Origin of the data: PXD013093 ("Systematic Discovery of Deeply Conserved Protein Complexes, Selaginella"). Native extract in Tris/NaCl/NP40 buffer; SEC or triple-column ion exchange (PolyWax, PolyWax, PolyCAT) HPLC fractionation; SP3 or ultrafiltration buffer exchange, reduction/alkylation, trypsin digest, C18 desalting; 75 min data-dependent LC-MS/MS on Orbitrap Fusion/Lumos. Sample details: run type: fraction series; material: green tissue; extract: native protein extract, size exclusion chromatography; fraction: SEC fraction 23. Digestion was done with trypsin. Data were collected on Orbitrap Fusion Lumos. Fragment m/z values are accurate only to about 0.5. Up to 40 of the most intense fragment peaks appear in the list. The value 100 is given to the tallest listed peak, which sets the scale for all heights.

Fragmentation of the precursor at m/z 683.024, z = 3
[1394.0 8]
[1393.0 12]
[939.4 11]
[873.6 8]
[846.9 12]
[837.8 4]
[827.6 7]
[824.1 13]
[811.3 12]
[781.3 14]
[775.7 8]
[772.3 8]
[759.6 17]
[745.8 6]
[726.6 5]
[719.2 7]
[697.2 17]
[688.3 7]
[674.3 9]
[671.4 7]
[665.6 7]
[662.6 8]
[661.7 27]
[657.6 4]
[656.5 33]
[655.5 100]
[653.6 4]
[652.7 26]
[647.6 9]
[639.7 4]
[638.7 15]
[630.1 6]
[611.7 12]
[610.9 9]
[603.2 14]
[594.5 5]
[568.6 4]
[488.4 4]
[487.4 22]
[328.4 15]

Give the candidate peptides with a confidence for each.
1. VANAAAIITHEETAPAPGTGR: 0.99

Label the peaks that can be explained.
655.5  y7+
656.5  y7+ iso1
661.7  b13++
652.7  b13-H2O++
487.4  y5+
697.2  b14++
328.4  y7++ or a4+
781.3  b16++
603.2  y12-H2O++
811.3  y16++
846.9  y17++
1393.0  b14+
939.4  y19++
610.9  b12++
1394.0  b14+ iso1
775.7  y15++
772.3  b16-H2O++
827.6  y9+
719.2  y14++
745.8  b15++
594.5  b7-NH3+
726.6  y8+
488.4  y5+ iso1

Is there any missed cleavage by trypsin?
None present.

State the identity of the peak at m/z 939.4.
Peak m/z 939.4 -> y19++: the last 19 residues (NAAAIITHEETAPAPGTGR), charge 2+.